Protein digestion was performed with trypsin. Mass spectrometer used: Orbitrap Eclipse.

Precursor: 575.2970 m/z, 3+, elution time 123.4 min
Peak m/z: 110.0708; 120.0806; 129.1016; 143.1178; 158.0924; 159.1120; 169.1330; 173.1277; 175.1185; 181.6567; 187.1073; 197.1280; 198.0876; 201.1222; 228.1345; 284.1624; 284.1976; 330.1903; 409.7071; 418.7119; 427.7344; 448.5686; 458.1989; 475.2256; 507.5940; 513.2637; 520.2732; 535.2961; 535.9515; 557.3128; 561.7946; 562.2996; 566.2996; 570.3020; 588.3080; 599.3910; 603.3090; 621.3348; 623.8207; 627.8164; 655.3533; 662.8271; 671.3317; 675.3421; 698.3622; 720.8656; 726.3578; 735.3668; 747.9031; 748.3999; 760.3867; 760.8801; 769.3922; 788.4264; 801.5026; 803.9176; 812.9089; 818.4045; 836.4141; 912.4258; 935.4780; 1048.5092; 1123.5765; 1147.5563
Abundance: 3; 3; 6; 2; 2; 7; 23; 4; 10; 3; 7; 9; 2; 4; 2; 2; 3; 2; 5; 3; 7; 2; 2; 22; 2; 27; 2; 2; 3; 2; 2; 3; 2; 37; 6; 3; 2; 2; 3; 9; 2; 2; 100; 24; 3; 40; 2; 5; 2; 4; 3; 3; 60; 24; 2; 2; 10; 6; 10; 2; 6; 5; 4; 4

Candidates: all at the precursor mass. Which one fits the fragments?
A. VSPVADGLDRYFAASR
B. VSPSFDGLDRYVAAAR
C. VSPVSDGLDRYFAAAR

(C)

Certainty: confident, 99%
Annotation:
120.0806  imm F
158.0924  y1-NH3
159.1120  a2
169.1330  internal PV-CO
175.1185  y1
187.1073  b2
197.1280  internal PV
284.1624  b3
427.7344  y7^2
513.2637  y14^3
535.2961  y5
561.7946  y10-NH3^2
562.2996  y10-NH3^2 13C
570.3020  y10^2
627.8164  y11^2
671.3317  y12^2
698.3622  y6
720.8656  y13^2
760.3867  y14-H2O^2
760.8801  y14-NH3^2
769.3922  y14^2
812.9089  y15^2
Probably mixed in: KYDLTNTVLSLGQDR, 3+, precursor 574.97. Ions: y4 475.2256, b4 520.2732, y5 588.3080, y6 675.3421, b6 735.3668, y7 788.4264, b7 836.4141, b8 935.4780